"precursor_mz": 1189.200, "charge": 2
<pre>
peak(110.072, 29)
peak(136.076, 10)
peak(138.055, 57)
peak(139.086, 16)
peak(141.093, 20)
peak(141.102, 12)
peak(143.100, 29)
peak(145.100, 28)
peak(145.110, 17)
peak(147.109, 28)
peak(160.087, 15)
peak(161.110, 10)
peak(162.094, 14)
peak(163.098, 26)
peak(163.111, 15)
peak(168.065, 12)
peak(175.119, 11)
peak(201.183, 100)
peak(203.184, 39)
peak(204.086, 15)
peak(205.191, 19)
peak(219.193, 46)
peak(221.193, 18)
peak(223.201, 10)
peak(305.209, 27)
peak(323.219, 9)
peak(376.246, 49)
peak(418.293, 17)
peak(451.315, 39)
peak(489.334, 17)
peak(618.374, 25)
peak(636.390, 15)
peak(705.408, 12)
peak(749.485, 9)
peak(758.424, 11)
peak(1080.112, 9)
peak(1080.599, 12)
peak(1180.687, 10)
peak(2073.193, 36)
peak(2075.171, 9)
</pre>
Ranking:
1. (+304.21)-ALESPERPFLAILGGAK(+304.21) [firm, 99%]
Modified residues: an iTRAQ 8-plex tag on the N-terminus and an iTRAQ 8-plex tag on K17
Calculated mass: 2376.3990 Da
Explained intensity: 24%
Backbone bonds with an ion: 8 of 16
Source protein: Phosphoglycerate kinase 1 (PGK1, P00558)
Position in protein: 200-216
Fragment assignments: 305.209 = cleaved tag; 376.246 = b1; 451.315 = y1; 489.334 = b2; 618.374 = b3; 636.390 = y4; 705.408 = b4; 749.485 = y5; 758.424 = b11 2+; 1180.687 = parent-NH3 2+

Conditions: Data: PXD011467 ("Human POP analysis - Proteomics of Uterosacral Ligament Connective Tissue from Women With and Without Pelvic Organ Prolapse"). Sample from Homo sapiens. Enzyme used for proteolysis: trypsin. Data were collected on Q Exactive.